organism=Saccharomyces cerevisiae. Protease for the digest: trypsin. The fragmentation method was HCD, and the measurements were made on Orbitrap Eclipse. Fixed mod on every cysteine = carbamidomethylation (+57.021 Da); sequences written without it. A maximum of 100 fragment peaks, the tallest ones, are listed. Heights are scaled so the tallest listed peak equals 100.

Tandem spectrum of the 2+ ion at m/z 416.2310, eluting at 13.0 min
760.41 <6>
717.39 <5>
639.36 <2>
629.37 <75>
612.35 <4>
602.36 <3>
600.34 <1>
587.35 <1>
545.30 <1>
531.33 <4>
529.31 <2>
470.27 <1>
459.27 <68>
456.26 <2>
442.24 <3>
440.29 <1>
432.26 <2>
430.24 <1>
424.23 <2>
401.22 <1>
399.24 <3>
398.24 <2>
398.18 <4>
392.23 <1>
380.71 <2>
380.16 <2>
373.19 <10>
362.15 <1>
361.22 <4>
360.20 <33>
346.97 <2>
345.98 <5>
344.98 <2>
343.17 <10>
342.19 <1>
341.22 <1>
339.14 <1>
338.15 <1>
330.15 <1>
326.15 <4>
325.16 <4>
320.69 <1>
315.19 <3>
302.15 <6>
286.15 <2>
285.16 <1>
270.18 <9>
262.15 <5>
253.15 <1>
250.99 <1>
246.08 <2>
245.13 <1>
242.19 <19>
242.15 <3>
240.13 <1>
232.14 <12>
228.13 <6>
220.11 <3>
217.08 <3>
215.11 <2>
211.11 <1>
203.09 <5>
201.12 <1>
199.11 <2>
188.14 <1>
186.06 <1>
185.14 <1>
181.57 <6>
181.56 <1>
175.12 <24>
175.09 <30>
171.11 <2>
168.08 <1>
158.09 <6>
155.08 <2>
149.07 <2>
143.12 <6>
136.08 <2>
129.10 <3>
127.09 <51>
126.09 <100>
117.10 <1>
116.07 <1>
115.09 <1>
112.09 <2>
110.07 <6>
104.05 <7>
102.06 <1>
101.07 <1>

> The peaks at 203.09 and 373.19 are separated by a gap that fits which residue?
Taking the difference yields 170.10, in agreement with lysine (K) with acetylation, residue mass 170.11.

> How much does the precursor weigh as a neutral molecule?
Evaluating 2 × (m/z − 1.00728) gives 830.447 Da.

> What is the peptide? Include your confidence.
AMK(ac)VQGR (prob. 99%)

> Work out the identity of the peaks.
y1 at 175.12, y2 at 232.14, y3 at 360.20, y4 at 459.27, y5 at 629.37, y5++ at 315.19, y6 at 760.41, y6++ at 380.71, b2 at 203.09, b3 at 373.19, y1-NH3 at 158.09, y2-NH3 at 215.11, y3-H2O at 342.19, y3-NH3 at 343.17, y4-NH3 at 442.24, y5-NH3 at 612.35, a2 at 175.09, int. VQ at 228.13, int. K(ac)V-CO at 242.19, int. K(ac)V at 270.18, int. VQG at 285.16, int. MK(ac) at 302.15, int. K(ac)VQ at 398.24, int. MK(ac)V at 401.22, Imm-Q at 101.07, Imm-M at 104.05, Imm-R-NH3 at 112.09, Imm-K(ac)-NH3 at 126.09, Imm-K(ac) at 143.12

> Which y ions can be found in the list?
y1, y2, y3, y4, y5 and y6.

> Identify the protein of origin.
General amino acid permease AGP1 (AGP1, P25376), residues 507 to 513 (shared; other genes: 3).

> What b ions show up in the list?
b2 and b3.